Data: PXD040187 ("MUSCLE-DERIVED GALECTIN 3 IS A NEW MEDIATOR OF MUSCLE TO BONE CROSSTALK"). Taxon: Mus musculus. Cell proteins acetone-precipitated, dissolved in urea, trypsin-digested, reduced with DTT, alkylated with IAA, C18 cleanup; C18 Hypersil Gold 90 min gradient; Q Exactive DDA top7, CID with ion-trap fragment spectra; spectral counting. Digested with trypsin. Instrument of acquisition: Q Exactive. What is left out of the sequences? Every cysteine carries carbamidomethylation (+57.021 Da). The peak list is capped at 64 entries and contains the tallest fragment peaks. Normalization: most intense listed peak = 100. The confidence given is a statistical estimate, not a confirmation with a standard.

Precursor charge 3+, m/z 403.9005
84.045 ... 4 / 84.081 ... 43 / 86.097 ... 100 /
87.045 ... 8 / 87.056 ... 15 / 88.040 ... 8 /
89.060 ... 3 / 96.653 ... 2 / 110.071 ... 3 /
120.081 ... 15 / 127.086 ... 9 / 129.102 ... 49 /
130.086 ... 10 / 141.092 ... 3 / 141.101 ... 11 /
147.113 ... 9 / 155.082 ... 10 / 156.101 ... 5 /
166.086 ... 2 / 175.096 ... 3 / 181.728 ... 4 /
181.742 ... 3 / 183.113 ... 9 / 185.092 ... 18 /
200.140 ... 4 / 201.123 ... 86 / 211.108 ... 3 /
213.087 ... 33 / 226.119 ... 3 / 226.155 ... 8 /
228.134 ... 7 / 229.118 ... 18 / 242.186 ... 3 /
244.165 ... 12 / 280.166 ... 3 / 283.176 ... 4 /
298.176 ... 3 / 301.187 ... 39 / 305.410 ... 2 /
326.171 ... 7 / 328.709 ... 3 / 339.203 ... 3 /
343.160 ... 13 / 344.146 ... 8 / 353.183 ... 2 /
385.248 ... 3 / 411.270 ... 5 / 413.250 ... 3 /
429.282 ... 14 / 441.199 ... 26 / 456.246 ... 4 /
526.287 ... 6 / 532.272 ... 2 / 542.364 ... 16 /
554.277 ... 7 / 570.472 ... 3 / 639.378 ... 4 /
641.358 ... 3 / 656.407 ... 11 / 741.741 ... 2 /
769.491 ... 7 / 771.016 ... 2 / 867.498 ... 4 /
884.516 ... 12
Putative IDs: {"PDIDLNLKGPK": "confident"}
Modifications: none; Calculated monoisotopic mass: 1208.6765 Da; Precursor error: +2.6 ppm; Matched intensity: 86%; Bonds covered: 9 of 10; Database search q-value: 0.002; Specificity: one end was not made by the enzyme; Order not fixed by the main ion series: P1-D2
Peak assignments: immonium L/I (86.097); DI-CO internal (201.123); y1-H2O (129.102); immonium K-NH3 (84.081); y3 (301.187); b2 (213.087); b4 (441.199); a2 (185.092); DI internal (229.118); y5 (542.364); immonium N (87.056); y4 (429.282); DLN internal (343.160); y2 (244.165); y8 (884.516); y6 (656.407); GP internal (155.082); y1-NH3 (130.086); y1 (147.113); GP-CO internal (127.086); immonium D (88.040); y2-H2O (226.155); DID internal (344.146); y7 (769.491); LN internal (228.134); b3 (326.171); b5 (554.277); a5 (526.287); y4-H2O (411.270); LN-CO internal (200.140); y3-H2O (283.176); y8-NH3 (867.498); y6-NH3 (639.378); IDLN internal (456.246); y6^2+ (328.709); NLKG internal (413.250); y7^2+ (385.248); LK internal (242.186); a3 (298.176)